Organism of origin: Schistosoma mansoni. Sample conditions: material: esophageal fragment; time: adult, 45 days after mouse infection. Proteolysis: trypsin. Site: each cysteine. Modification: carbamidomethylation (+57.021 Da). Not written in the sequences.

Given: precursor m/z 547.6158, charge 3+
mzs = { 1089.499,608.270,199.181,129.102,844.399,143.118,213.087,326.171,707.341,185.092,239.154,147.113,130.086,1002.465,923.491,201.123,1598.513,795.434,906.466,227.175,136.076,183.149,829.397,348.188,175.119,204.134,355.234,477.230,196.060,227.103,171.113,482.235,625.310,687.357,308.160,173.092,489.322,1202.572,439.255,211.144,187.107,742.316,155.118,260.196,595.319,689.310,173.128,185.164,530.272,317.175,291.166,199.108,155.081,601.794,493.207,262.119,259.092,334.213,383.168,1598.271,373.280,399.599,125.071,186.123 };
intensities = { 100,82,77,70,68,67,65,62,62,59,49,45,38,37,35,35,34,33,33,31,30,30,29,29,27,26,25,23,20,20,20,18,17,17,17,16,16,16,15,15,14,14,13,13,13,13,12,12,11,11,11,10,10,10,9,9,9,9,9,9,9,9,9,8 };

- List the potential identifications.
    DPILLSGTHVMEGSGK 99%

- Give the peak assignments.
  y1-H2O (129.102), y1-NH3 (130.086), y1 (147.113), internal LS-CO (173.128), internal PI-CO (183.149), a2 (185.092), y2-H2O (186.123), y2-NH3 (187.107), internal IL-CO (199.181), internal LS (201.123), y2 (204.134), internal PI (211.144), b2 (213.087), internal IL (227.175), y3 (291.166), b3-H2O (308.160), b3 (326.171), y4 (348.188), internal SGTH (383.168), b4 (439.255), y5 (477.230), y12^2+ (601.794), y6 (608.270), y7 (707.341), y8 (844.399), y10 (1002.465), y11 (1089.499), y12 (1202.572)

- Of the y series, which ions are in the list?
  y1, y2, y3, y4, y5, y6, y7, y8, y10, y11 and y12.